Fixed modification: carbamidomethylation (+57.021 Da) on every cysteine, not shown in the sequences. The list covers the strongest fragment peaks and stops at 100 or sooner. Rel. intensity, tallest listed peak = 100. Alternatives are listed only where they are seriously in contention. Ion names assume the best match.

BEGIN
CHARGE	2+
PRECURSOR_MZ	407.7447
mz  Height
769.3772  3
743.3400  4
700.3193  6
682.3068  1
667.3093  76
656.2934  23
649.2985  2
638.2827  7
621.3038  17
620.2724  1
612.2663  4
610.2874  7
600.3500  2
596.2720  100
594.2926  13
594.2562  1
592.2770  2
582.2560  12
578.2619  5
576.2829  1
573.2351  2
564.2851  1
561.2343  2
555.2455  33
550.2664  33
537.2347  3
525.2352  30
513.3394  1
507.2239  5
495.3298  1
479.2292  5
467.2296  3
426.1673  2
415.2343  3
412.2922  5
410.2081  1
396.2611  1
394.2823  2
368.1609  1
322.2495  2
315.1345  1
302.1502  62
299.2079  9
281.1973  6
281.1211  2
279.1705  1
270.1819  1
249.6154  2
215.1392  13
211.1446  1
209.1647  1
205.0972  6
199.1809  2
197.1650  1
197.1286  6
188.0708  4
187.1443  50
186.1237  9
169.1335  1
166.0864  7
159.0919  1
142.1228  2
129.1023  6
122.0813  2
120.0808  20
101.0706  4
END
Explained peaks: y_1 = 205.0972 | y_2 = 302.1502 | y_3 = 415.2343 | y_5 = 600.3500 | b_2 = 215.1392 | b_5 = 513.3394 | b_2-H2O = 197.1286 | b_5-H2O = 495.3298 | a_2 = 187.1443 | internal-LGK = 299.2079 | internal-GKIP = 396.2611 | internal-LGKI = 412.2922 | imm W = 159.0919
Likeliest peptide: TLGKIPW - 0.95
Mods: none; Theoretical neutral mass: 813.4749 Da; Error: -0.0 ppm; Explained intensity: 25%; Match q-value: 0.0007; Protein: DUF155 domain-containing protein (CELE_ZK1010.2, G5EEZ0); Location: 241-247

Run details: Origin (species): Caenorhabditis elegans. Meiotic nuclei isolated from young adults; anti-HA immunoprecipitation of SYP-4::HA, SDS-PAGE, in-gel trypsin or chymotrypsin digestion; nanoLC C18 (HSS T3) coupled to Orbitrap Fusion Lumos, positive mode, data-dependent MS/MS; Mascot search with phospho (STY). Experimental condition: strain: syp-4::ha(ie29); gfp::cosa-1(meIs8); genotype: HA-tagged SYP-4, GFP-tagged COSA-1; material: meiotic nuclei from germline; time: young adult (48 hours after L1); medium: peptone-enriched nematode growth medium with E. coli OP50; treatment: bait: anti-HA antibody (SYP-4::HA); extract: anti-HA immunoprecipitation, in-gel digestion. Enzyme: chymotrypsin.